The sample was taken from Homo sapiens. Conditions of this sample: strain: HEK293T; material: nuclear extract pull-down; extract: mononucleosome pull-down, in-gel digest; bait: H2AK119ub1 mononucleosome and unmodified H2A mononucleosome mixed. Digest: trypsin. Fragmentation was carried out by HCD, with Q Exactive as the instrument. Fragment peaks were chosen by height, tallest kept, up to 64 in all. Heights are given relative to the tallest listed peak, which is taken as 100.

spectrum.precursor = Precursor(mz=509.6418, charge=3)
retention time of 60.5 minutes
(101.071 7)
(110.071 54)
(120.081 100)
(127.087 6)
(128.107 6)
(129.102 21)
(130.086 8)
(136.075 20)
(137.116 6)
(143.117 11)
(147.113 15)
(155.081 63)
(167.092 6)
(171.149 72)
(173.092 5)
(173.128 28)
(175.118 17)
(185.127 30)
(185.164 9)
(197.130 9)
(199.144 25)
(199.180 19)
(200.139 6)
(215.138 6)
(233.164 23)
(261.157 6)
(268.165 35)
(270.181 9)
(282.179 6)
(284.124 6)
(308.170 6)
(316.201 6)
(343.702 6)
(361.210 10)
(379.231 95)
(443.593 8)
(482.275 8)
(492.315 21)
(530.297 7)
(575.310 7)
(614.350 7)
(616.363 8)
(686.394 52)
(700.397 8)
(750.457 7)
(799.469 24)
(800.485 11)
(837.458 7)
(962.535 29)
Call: VVPGIVYLGHIPPR(+10), 99%
Modified residues: a heavy SILAC label on R14
Formula: C67[13C]6H117N15[15N]4O16
Calculated monoisotopic mass: 1525.9008 Da
Precursor mass error: +1.8 ppm
Explained intensity: 58%
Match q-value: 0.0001
Source protein: Activator of basal transcription 1 (ABT1, Q9ULW3)
Location: 43-56
Observed mass: 1525.904 Da
Stretches of unproven order: G4-V6, Y7-L8, G9-H10
Ion assignments:
(101.071 7) [unknown]
(110.071 54) [immonium H]
(120.081 100) [unknown]
(127.087 6) [PG-CO internal]
(128.107 6) [unknown]
(129.102 21) [unknown]
(130.086 8) [unknown]
(136.075 20) [immonium Y]
(137.116 6) [unknown]
(143.117 11) [unknown]
(147.113 15) [unknown]
(155.081 63) [PG internal]
(167.092 6) [unknown]
(171.149 72) [a2]
(173.092 5) [unknown]
(173.128 28) [unknown]
(175.118 17) [unknown]
(185.127 30) [y1]
(185.164 9) [unknown]
(197.130 9) [VP internal]
(199.144 25) [b2]
(199.180 19) [unknown]
(200.139 6) [unknown]
(215.138 6) [unknown]
(233.164 23) [unknown]
(261.157 6) [unknown]
(268.165 35) [PGI internal]
(270.181 9) [GIV internal]
(282.179 6) [y2]
(284.124 6) [unknown]
(308.170 6) [LGH internal]
(316.201 6) [unknown]
(343.702 6) [y6(2+)]
(361.210 10) [unknown]
(379.231 95) [y3]
(443.593 8) [y12(3+)]
(482.275 8) [unknown]
(492.315 21) [y4]
(530.297 7) [PGIVY internal]
(575.310 7) [unknown]
(614.350 7) [unknown]
(616.363 8) [y11(2+)]
(686.394 52) [y6]
(700.397 8) [unknown]
(750.457 7) [unknown]
(799.469 24) [unknown]
(800.485 11) [unknown]
(837.458 7) [unknown]
(962.535 29) [y8]